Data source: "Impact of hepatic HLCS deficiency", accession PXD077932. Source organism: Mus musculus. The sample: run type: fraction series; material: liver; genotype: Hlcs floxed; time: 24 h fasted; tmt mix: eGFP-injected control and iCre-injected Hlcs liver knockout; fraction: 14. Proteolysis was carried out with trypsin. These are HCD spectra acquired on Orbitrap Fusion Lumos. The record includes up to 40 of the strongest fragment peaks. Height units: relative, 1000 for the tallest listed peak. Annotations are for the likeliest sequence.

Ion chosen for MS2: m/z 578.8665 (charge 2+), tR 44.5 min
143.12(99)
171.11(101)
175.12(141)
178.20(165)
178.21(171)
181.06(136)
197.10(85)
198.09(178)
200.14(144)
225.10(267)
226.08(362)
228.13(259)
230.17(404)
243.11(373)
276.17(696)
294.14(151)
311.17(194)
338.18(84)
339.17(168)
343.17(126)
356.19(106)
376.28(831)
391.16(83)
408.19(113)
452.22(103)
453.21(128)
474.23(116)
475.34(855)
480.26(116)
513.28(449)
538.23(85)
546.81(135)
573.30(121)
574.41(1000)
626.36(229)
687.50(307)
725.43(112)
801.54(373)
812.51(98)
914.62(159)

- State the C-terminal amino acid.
  Lysine, written K.

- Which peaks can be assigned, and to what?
  int NI-CO (200.14) | b2-H2O (225.10) | b2-NH3 (226.08) | int NI (228.13) | tag ion (230.17) | b2 (243.11) | b3-H2O (338.18) | b3-NH3 (339.17) | b3 (356.19) | y1 (376.28) | b4-H2O (452.22) | b4-NH3 (453.21) | y2 (475.34) | y3 (574.41) | y4 (687.50) | y5 (801.54) | y6 (914.62)

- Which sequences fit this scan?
  QNINIVVK[TMT6plex]
ID confidence: very high, 99%
Close rivals: none in contention

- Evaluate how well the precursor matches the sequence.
  The error is +0.5 ppm relative to the theoretical m/z of 578.8662.

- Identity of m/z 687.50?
  m/z 687.50, ion y4, the last 4 residues (IVVK), charge 1+.